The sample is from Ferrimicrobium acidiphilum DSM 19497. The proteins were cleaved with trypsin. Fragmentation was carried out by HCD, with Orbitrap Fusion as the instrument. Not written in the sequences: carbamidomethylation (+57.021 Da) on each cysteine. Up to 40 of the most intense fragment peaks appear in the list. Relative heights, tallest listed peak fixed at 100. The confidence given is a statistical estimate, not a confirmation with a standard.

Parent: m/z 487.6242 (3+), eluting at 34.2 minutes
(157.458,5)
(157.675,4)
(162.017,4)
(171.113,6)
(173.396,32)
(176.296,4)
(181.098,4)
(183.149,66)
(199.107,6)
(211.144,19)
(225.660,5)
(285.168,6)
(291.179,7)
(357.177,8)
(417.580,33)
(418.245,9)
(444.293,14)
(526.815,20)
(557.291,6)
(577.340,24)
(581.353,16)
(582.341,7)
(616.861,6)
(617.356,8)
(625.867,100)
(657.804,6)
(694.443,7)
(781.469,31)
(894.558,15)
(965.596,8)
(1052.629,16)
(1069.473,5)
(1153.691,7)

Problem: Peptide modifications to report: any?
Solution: Negative.

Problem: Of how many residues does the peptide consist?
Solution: Peptide length = 14 residues.

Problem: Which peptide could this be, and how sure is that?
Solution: PIPTSALSLHGLVR
Conf.: high
Next best: none found

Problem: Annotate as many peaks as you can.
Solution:
* 171.113 = int. GL
* 181.098 = int. PT-H2O
* 183.149 = a2
* 199.107 = int. PT
* 211.144 = b2
* 291.179 = y5^2
* 357.177 = int. PTSA
* 417.580 = y12^3
* 444.293 = y4
* 526.815 = y10^2
* 557.291 = int. PTSALS
* 577.340 = y11^2
* 581.353 = y5
* 616.861 = y12-H2O^2
* 617.356 = y12-NH3^2
* 625.867 = y12^2
* 694.443 = y6
* 781.469 = y7
* 894.558 = y8
* 965.596 = y9
* 1052.629 = y10
* 1153.691 = y11